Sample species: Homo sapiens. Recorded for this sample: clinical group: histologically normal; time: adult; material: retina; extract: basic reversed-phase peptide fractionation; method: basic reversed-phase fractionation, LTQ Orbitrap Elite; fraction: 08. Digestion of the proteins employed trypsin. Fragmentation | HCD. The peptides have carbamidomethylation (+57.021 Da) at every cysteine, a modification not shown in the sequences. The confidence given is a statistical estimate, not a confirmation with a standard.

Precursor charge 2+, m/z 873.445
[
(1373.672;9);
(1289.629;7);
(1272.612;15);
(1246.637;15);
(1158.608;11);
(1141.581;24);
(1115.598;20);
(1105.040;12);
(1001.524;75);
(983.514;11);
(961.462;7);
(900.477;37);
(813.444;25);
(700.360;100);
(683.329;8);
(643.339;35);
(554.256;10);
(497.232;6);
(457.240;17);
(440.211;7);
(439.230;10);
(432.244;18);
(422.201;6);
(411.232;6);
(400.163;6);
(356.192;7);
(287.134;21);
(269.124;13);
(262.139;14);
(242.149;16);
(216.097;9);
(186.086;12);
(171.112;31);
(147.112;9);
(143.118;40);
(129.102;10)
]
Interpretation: AVANTMR(cit)TSLGPNGLDK (99%)
Modifications: citrullination on R7; Elemental formula: C72H124N22O26S; Share of listed intensity explained: 87%; Bond coverage: 13 of 16; Protein's organism: Homo sapiens; Observed mass: 1744.875 Da; Order taken from the database: A1-V2, P12-N13, G14-L15
Assignments:
y7+ 700.360
y10+ 1001.524
a2+ 143.118
y9+ 900.477
y6+ 643.339
b2+ 171.112
y8+ 813.444
y11-NH3+ 1141.581
internal ANT 287.134
y4+ 432.244
b5+ 457.240
b3+ 242.149
y12-NH3+ 1272.612
y2+ 262.139
internal GPN 269.124
internal AN 186.086
y11+ 1158.608
y10-H2O+ 983.514
y1-H2O+ 129.102
b5-H2O+ 439.230
y13-NH3+ 1373.672
internal NT 216.097
y1+ 147.112
y7-NH3+ 683.329
b5-NH3+ 440.211
b4+ 356.192
internal PNGLD 497.232